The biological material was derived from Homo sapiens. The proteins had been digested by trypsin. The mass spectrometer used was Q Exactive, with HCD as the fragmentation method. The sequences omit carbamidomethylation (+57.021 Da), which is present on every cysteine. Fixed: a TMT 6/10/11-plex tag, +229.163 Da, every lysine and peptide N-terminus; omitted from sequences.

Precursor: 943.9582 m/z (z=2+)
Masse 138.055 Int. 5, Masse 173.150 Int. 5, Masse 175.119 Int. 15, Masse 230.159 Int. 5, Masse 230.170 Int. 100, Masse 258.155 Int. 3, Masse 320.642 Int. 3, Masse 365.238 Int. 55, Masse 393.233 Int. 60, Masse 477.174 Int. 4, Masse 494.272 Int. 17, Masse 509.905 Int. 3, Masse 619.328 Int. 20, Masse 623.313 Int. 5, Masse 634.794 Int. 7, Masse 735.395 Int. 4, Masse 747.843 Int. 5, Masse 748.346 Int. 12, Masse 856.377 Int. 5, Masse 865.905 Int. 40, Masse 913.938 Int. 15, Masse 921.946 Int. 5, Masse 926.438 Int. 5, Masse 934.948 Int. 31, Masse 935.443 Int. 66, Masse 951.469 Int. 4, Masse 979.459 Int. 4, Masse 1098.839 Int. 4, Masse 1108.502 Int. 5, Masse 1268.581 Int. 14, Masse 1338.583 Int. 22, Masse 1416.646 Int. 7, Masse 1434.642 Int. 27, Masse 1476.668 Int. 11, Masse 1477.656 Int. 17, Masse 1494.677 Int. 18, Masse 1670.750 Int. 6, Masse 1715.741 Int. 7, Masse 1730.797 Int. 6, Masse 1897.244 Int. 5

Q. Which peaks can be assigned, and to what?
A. y1+ (175.119), y4+ (494.272), y5+ (623.313), y11+ (1268.581), y11++ (634.794), y13+ (1494.677), y13++ (747.843), b1+ (393.233), b3+ (619.328), b7+ (979.459), b8+ (1108.502), y2-H2O+ (258.155), y13-H2O+ (1476.668), y13-NH3+ (1477.656), a1+ (365.238), prec-H2O++ (934.948), prec-NH3++ (935.443), intact tag (230.170)

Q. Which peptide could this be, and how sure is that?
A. YPEGSSEEREAFTR
P(correct): 99%

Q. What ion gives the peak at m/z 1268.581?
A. At m/z 1268.581: y11+, corresponding to the last 11 residues (GSSEEREAFTR), charge 1+.

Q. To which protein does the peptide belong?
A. Protein-glutamine gamma-glutamyltransferase 2 (TGM2, P21980), residues 445 to 458.

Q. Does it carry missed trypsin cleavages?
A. Yes: after R9 (1 in all).